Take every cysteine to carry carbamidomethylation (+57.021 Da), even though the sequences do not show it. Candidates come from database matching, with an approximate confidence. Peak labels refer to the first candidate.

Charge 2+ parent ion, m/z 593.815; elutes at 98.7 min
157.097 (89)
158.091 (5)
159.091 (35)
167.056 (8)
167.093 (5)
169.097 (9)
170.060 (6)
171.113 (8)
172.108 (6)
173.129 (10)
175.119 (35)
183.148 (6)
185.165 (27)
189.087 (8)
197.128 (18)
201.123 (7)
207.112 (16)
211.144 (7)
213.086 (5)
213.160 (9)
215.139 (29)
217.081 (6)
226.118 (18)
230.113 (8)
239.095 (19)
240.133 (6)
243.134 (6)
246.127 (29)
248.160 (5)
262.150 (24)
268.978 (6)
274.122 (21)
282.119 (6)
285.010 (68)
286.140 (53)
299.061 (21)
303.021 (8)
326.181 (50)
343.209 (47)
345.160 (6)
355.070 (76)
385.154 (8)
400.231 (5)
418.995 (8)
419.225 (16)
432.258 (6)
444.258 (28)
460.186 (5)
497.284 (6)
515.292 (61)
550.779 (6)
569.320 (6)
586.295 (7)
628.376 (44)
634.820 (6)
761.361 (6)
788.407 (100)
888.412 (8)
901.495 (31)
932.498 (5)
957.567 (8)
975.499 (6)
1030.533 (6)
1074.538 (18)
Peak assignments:
343.209,y(3) +PGR(+14.02)
444.258,y(4) +T
515.292,y(5) +A
628.376,y(6) +I
788.407,y(7) +C
901.495,y(8) +I
1030.533,y(9) +E
157.097,b(2) +GV
286.140,b(3) +E
172.108,y(1)-NH3
326.181,y(3)-NH3
497.284,y(5)-H2O
215.139,internal EI-CO
243.134,internal EI
246.127,internal IC-CO
274.122,internal IC
345.160,internal CIA
What it could be:
  GVEICIATPGR(+14.02), 50%
Neutral mass: 1185.615 Da

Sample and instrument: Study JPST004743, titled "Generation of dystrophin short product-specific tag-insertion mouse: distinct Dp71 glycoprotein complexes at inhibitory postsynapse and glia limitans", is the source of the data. The sample was obtained from Mus musculus. For digestion, trypsin was used. These are HCD spectra acquired on Q Exactive.